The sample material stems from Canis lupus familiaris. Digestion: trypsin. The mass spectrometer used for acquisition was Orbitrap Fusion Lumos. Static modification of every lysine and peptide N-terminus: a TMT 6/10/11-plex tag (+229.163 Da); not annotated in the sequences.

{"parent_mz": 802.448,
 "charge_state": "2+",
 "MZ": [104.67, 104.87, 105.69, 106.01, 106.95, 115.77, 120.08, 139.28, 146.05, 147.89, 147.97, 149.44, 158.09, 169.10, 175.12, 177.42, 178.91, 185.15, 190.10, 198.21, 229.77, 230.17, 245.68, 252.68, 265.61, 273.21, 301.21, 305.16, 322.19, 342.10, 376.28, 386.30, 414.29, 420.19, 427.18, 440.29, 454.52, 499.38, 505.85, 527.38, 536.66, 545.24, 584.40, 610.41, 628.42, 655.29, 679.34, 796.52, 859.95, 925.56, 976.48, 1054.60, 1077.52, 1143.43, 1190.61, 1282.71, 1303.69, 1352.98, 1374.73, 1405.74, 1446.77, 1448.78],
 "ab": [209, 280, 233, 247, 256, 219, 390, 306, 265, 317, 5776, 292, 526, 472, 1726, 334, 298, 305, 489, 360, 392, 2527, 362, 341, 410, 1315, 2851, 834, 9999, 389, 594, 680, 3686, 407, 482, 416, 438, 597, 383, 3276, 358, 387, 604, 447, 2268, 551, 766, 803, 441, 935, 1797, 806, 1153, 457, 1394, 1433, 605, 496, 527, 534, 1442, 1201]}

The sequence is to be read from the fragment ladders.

Precursor m/z = 802.448, charge = 2+, neutral mass = 1602.881 Da.

y-ion ladder, read starting at the C-terminus, from H2O plus a proton (19.018):
y1 175.12: +156.10 = R
y2 322.19: +147.07 = F
y ion 679.34: +357.15 = an unresolved gap
y ion 976.48: +297.14 = an unresolved gap
y ion 1077.52: +101.04 = T
y ion 1190.61: +113.09 = L/I
y ion 1303.69: +113.08 = L/I
From the final y ion to the whole peptide (MH+): 300.20 = A with the terminal +229.16

b ladder as read from the N-terminus, with a proton (1.007) as the base:
b1 301.21: +300.20 = A with the terminal +229.16
b2 414.29: +113.08 = L/I
b3 527.38: +113.09 = L/I
b4 628.42: +101.04 = T
b6 796.52: +168.10 = a gap (could be A + P, in either order)
b7 925.56: +129.04 = E
b8 1054.60: +129.04 = E
b10 1282.71: +228.11 = a gap (could be D + L/I, or E + V, or M + P, in either order)
Spacing between the final b ion and MH+ minus water: 303.17 = a gap (could be F + R, in either order)

Together the steps give ALLT(168.10 Da)EE(228.11 Da)FR, with each open stretch written as its mass. I and L are not distinguished.

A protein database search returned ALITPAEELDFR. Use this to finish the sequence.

PA weighs 168.090, for the gap of 168.10.
LD weighs 228.111, for the gap of 228.11.
Whole peptide: calculated 1602.882 Da, measured 1602.881.

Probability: 99%
Marked peaks: 322.19 -> y2, 414.29 -> b2, 527.38 -> b3, 301.21 -> b1, 230.17 -> whole tag, 628.42 -> b4, 976.48 -> y8, 175.12 -> y1, 1282.71 -> b10, 1190.61 -> y10, 273.21 -> a1, 1077.52 -> y9, 925.56 -> b7, 305.16 -> y2-NH3, 1054.60 -> b8, 796.52 -> b6, 679.34 -> y5, 386.30 -> a2, 1303.69 -> y11, 499.38 -> a3, 655.29 -> int(PAEELD), 158.09 -> y1-NH3, 427.18 -> int(PAEE), 169.10 -> int(PA), 610.41 -> b4-H2O, 420.19 -> y3-NH3, 120.08 -> F immonium